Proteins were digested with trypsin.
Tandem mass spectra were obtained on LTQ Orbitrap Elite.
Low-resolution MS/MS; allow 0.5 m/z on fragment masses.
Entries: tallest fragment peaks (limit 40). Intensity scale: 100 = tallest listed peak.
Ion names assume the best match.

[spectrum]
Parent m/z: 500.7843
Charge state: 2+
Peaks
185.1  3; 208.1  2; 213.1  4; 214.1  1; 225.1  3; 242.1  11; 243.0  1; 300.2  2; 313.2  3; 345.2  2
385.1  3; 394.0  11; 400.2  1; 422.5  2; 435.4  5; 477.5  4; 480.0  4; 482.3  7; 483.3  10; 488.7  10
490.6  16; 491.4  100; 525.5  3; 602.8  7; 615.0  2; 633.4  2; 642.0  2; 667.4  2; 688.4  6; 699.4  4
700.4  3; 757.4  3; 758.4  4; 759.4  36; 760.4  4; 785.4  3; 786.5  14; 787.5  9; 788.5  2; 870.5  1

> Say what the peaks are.
* 491.4 = precursor-H2O++
* 759.4 = y7
* 242.1 = b2
* 688.4 = y6
* 760.4 = y7 isotope
* 313.2 = b3
* 225.1 = b2-NH3
* 870.5 = y8-NH3

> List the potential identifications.
1. LQAYTSVSK(+4) 95%

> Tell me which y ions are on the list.
y6 and y7.

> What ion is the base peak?
For m/z 491.4, the assignment is precursor-H2O++: the whole peptide after loss of water.

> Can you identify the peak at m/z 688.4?
m/z 688.4 is labelled y6, which refers to the last 6 residues (YTSVSK), charge 1+.

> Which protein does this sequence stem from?
Nck-associated protein 1 (NCKAP1, Q9Y2A7), residues 493 to 501.